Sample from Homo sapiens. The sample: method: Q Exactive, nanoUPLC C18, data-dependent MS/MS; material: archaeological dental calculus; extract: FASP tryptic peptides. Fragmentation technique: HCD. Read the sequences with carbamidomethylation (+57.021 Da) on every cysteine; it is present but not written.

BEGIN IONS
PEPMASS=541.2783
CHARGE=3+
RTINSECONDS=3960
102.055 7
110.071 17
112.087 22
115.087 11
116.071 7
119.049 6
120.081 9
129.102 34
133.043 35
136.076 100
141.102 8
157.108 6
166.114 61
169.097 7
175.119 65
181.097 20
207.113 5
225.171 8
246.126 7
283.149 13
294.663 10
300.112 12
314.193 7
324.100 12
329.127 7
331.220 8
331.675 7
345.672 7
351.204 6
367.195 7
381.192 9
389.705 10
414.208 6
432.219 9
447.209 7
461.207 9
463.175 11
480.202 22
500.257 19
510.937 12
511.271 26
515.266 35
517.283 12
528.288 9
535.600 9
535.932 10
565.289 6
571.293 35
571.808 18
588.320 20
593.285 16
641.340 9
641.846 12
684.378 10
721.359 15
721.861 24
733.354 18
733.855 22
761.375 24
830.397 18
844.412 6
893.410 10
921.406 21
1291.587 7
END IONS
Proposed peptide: YCRIPACIAGERR
Confidence: very strong
Modifications: only the fixed ones
Molecular formula: C67H112N24O19S2
Explained intensity: 72%
Backbone bonds with an ion: 10 of 12
Precursor neutral mass: 1620.813 Da
Order not fixed by the main ion series: Y1-C2, G10-E11
Fragment assignments: {"y1": 175.119, "y2": 331.220, "y2^2": 166.114, "y4": 517.283, "y5": 588.320, "y5^2": 294.663, "y6^2": 351.204, "y9^2": 515.266, "y10^2": 571.808, "b2": 324.100, "b3": 480.202, "b4": 593.285, "b5^2": 345.672, "b6": 761.375, "b6^2": 381.192, "b7": 921.406, "b7^2": 461.207, "b11": 1291.587, "y1-18": 157.108, "y2-17": 314.193, "y4-17": 500.257, "y5-17": 571.293, "y6-17": 684.378, "y7-17": 844.412, "y11-17^2": 641.340, "y12-17^2": 721.359, "b3-17": 463.175, "a4": 565.289, "a7": 893.410, "precursor-17^3": 535.600, "internal PA-28": 141.102, "internal PA": 169.097, "internal PAC": 329.127, "internal AGER": 414.208, "E immonium": 102.055, "R-17 immonium": 112.087, "C(cam) immonium": 133.043, "Y immonium": 136.076, "precursor-17^3+i": 535.932, "y11-17^2+i": 641.846, "y12-17^2+i": 721.861}